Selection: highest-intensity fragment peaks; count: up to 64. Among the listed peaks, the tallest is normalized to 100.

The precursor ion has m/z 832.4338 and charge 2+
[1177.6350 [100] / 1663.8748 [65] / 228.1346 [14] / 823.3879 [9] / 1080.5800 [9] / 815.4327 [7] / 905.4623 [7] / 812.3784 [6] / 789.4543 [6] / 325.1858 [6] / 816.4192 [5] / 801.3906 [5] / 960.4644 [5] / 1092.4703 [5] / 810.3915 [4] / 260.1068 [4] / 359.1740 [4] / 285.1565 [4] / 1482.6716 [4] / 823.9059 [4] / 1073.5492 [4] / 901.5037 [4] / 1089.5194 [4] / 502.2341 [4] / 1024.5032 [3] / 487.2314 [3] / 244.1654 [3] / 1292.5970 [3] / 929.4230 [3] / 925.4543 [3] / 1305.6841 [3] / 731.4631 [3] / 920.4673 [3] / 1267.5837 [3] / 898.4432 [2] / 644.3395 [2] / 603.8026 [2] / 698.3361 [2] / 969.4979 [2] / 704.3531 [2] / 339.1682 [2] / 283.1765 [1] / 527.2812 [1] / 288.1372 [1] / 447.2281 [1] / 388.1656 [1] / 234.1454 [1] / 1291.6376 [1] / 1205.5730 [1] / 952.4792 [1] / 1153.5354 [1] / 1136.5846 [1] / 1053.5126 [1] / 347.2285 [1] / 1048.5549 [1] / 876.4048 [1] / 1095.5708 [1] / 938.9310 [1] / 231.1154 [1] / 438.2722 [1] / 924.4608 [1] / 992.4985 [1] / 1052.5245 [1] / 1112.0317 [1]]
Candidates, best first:
* GAVMQPPAGYSGFILR (confidence 90%)
Modified residues: none; Monoisotopic mass: 1662.8552 Da; Precursor mass error: -1.3 ppm; Share of listed intensity explained: 38%; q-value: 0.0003; Neutral mass: 1662.853 Da; Order not fixed by the main ion series: G1-V3, P7-R16
Peak annotations: 228.13 (b3), 359.17 (b4), 487.23 (b5), 644.34 (y12-H2O 2+), 1080.58 (y10), 1177.64 (y11), 1305.68 (y12)

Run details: Sample: Nematostella vectensis. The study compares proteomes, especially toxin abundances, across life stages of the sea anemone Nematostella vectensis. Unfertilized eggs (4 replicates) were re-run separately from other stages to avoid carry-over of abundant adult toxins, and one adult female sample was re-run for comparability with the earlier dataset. The digest was prepared with trypsin. Source instrument: Q Exactive. Note that fragments of known charge are reported as if singly charged.